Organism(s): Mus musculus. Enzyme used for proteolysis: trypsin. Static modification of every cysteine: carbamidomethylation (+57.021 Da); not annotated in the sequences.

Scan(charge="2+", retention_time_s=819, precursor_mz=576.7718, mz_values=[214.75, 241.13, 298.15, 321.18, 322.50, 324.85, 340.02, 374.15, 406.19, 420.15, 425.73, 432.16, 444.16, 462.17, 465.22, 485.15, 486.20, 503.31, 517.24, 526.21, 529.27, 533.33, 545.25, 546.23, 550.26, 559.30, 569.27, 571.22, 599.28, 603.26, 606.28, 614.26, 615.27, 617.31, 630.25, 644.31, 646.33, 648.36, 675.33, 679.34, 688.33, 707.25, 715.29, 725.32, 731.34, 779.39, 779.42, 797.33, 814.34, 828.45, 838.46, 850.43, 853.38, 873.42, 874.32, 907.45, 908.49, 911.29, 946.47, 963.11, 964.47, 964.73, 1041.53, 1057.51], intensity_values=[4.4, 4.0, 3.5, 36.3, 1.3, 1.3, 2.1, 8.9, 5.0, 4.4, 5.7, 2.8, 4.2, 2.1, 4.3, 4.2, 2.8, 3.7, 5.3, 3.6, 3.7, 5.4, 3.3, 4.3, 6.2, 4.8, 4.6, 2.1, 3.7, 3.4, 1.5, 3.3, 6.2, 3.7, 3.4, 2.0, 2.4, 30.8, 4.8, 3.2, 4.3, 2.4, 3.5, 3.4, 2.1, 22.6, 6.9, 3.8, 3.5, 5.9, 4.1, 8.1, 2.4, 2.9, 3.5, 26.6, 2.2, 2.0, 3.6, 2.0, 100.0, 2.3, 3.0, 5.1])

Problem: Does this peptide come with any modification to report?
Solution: No, there is none to report.

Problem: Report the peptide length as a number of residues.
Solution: 12 residues.

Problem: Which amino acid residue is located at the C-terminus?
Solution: Lysine, i.e. K.

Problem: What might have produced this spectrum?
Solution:
1. GMGGAMDLVSSK (prob. 99%)

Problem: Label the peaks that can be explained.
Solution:
y3: 321.18
y5: 533.33
y6: 648.36
y7: 779.39
y8: 850.43
y9: 907.45
y10: 964.47
b5: 374.15
y10-H2O: 946.47
b8-H2O: 715.29
b9-H2O: 814.34

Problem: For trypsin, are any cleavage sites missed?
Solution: No missed cleavages.

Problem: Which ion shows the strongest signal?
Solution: That peak, m/z 964.47, is y10: the last 10 residues (GGAMDLVSSK), charge 1+.

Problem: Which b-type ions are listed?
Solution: b5.